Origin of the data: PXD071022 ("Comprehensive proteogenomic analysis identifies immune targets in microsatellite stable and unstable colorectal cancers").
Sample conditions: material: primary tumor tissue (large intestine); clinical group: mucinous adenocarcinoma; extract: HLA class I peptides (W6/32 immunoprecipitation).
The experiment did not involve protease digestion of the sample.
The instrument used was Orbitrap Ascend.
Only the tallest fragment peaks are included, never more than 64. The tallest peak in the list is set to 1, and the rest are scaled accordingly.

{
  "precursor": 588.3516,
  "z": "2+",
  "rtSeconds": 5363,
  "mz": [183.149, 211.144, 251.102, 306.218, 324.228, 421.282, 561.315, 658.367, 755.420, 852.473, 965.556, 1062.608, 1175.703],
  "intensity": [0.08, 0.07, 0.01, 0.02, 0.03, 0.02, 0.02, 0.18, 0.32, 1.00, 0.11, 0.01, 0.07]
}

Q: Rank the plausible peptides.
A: LPLPPPPFARA
Estimated probability: 99%
Close rivals: n/a

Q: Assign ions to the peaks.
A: a2 = 183.149, b2 = 211.144, b3-H2O = 306.218, b3 = 324.228, b4 = 421.282, y5 = 561.315, y6 = 658.367, y7 = 755.420, y8 = 852.473, y9 = 965.556, y10 = 1062.608

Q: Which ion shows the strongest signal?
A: m/z 852.473 corresponds to y8, i.e. the last 8 residues (PPPPFARA), charge 1+.

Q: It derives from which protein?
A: Ephrin-A2 (EFNA2, O43921), residues 16 to 26.